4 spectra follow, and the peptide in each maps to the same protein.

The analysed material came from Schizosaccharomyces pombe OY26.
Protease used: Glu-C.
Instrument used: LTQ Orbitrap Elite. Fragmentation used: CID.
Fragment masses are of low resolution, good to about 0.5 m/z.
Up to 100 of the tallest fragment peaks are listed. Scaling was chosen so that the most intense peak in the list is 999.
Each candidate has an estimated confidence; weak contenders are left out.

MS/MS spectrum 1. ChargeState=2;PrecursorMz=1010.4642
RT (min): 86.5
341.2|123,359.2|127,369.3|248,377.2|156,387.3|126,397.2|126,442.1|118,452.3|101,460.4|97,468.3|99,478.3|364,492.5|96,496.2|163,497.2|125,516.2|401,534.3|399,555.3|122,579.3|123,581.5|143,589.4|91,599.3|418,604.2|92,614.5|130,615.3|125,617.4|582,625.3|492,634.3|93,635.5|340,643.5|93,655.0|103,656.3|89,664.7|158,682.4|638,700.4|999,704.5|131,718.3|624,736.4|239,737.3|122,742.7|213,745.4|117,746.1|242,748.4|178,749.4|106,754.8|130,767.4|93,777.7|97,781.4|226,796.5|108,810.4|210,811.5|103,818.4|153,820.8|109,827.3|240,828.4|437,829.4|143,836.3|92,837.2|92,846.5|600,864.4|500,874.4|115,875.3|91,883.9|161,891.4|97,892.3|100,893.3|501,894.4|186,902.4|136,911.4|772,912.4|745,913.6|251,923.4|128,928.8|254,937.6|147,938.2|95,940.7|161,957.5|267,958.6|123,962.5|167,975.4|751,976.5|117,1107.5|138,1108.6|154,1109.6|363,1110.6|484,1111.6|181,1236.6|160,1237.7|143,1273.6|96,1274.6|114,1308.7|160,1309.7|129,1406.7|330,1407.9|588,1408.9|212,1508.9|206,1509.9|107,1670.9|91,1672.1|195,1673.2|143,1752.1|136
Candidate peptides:
1) SGETTKGSYPVEAVTYMAE | almost certain
Peak identities: 604.2 -> b6; 614.5 -> y5; 643.5 -> b7-H2O; 748.4 -> b8; 749.4 -> b8 isotope; 911.4 -> b9; 1107.5 -> b11; 1109.6 -> y10; 1236.6 -> b12; 1237.7 -> b12 isotope; 1406.7 -> b14; 1670.9 -> b16

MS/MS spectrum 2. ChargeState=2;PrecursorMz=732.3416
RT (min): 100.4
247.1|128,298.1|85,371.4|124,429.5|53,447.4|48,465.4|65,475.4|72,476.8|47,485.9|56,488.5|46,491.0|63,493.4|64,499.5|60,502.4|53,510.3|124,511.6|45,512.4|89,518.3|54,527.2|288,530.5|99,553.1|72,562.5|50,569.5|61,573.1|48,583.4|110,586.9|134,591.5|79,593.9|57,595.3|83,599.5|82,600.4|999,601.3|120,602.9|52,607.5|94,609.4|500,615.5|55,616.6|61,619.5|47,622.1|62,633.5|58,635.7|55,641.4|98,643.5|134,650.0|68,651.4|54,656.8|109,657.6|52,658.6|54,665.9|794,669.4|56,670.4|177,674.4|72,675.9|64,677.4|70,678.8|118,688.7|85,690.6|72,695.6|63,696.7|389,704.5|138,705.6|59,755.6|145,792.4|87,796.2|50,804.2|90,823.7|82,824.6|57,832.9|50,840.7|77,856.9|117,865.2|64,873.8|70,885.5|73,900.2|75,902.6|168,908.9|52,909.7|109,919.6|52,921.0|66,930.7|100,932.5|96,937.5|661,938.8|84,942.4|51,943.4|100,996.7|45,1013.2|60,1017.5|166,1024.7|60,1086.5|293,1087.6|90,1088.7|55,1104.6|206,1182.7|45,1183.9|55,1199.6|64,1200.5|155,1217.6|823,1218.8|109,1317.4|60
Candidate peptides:
1) NQQGVNNFDSILD | almost certain
Peak identities: 247.1 -> y2; 371.4 -> b3; 447.4 -> y4; 499.5 -> a5; 510.3 -> b5-NH3; 527.2 -> b5; 562.5 -> y5; 641.4 -> b6; 755.6 -> b7; 823.7 -> y7; 885.5 -> b8-NH3; 902.6 -> b8; 919.6 -> y8-H2O; 937.5 -> y8; 1017.5 -> b9; 1086.5 -> b10-H2O; 1087.6 -> b10-H2O isotope; 1104.6 -> b10; 1199.6 -> b11-H2O; 1200.5 -> b11-NH3; 1217.6 -> b11

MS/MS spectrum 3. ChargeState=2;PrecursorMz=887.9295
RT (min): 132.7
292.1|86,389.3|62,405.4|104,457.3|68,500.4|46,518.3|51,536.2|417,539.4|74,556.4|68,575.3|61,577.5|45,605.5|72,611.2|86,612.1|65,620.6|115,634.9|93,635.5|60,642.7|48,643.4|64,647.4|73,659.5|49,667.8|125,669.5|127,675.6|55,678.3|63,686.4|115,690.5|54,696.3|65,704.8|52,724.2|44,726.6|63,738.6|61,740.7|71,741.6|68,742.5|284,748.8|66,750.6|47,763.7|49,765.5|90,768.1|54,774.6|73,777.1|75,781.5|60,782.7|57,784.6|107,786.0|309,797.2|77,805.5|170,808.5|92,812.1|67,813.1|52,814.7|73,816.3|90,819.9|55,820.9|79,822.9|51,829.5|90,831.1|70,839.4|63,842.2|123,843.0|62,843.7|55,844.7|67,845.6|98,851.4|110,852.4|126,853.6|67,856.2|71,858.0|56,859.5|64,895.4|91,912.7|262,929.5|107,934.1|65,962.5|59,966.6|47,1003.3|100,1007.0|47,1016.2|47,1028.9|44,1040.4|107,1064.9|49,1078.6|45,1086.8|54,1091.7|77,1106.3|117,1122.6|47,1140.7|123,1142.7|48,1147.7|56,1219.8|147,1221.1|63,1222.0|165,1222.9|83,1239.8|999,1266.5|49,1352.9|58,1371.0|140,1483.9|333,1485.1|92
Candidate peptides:
1) DVGNAVLDGADLVMLSGE | almost certain
Peak identities: 405.4 -> y4; 518.3 -> y5-H2O; 539.4 -> b6-NH3; 556.4 -> b6; 635.5 -> y6; 669.5 -> b7; 784.6 -> b8; 845.6 -> y8-H2O; 912.7 -> b10; 1122.6 -> b12-H2O; 1140.7 -> b12; 1219.8 -> y12; 1239.8 -> b13; 1352.9 -> b14-H2O; 1371.0 -> b14; 1483.9 -> b15; 1485.1 -> b15 isotope

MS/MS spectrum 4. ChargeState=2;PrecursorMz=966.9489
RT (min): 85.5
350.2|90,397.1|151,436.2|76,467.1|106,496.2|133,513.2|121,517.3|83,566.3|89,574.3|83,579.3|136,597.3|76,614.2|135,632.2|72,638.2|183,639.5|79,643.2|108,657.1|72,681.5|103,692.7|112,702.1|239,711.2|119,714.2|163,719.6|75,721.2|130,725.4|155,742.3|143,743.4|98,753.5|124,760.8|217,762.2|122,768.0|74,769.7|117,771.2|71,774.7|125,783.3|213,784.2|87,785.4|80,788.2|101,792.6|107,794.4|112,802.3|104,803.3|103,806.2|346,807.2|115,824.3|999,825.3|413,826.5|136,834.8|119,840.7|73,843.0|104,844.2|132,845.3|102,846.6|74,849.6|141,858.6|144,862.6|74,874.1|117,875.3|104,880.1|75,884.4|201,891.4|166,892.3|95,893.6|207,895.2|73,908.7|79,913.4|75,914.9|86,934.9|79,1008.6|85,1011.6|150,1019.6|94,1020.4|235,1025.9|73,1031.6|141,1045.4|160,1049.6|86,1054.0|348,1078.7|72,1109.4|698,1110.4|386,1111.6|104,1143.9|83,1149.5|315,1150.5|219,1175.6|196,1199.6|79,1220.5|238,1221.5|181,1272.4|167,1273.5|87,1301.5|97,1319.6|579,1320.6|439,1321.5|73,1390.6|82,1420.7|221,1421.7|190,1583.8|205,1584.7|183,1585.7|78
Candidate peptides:
1) GETTKGSYPVEAVTYMAE | almost certain
Peak identities: 513.2 -> y4; 517.3 -> b5; 574.3 -> b6; 614.2 -> y5; 643.2 -> b7-H2O; 784.2 -> y7; 806.2 -> b8-H2O; 824.3 -> b8; 825.3 -> b8 isotope; 895.2 -> y8-H2O; 913.4 -> y8; 1020.4 -> b10; 1109.4 -> y10; 1110.4 -> y10 isotope; 1149.5 -> b11; 1150.5 -> b11 isotope; 1220.5 -> b12; 1221.5 -> b12 isotope; 1272.4 -> y11; 1273.5 -> y11 isotope; 1301.5 -> b13-H2O; 1319.6 -> b13; 1320.6 -> b13 isotope; 1420.7 -> b14; 1421.7 -> b14 isotope; 1583.8 -> b15; 1584.7 -> b15 isotope

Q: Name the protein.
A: Pyruvate kinase (pyk1, Q10208).

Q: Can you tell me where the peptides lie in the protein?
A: NQQGVNNFDSILD (250-262), DVGNAVLDGADLVMLSGE (324-341), SGETTKGSYPVEAVTYMAE (339-357), GETTKGSYPVEAVTYMAE (340-357).

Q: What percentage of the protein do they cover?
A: The peptides cover 47 of the 509 residues, i.e. 9%.